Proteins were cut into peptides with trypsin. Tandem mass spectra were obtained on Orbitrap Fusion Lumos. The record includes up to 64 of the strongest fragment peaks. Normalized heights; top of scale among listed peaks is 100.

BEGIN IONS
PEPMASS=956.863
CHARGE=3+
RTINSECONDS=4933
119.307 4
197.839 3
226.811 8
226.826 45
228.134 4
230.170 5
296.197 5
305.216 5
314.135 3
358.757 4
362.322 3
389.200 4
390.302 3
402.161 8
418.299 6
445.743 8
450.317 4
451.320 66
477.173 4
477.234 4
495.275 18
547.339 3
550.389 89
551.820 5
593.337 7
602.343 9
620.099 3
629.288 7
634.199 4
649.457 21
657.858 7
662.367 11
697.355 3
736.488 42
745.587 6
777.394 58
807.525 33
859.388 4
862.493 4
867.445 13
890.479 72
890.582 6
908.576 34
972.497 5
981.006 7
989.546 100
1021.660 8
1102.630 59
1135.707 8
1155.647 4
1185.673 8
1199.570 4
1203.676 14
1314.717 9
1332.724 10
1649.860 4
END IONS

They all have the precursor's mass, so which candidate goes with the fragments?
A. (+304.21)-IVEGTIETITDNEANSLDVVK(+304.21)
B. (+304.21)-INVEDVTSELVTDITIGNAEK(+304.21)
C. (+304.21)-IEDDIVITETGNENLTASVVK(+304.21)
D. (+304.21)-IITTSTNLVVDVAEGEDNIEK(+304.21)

Option C, (+304.21)-IEDDIVITETGNENLTASVVK(+304.21). b and y ions that find a matching peak: 4 for A, 2 for B, 17 for C and 2 for D.

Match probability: 0.99
Marked peaks: b6 at 989.546, y2 at 550.389, b5 at 890.479, y1 at 451.320, b7 at 1102.630, b4 at 777.394, y4 at 736.488, y6 at 908.576, y5 at 807.525, y3 at 649.457, b8 at 1203.676, b3 at 662.367, b9 at 1332.724, b9-H2O at 1314.717, y8 at 1135.707, internal-ETGN at 402.161, y7 at 1021.660, b8-H2O at 1185.673, b1 at 418.299, tag ion at 305.216, internal-NL at 228.134, b2 at 547.339, a1 at 390.302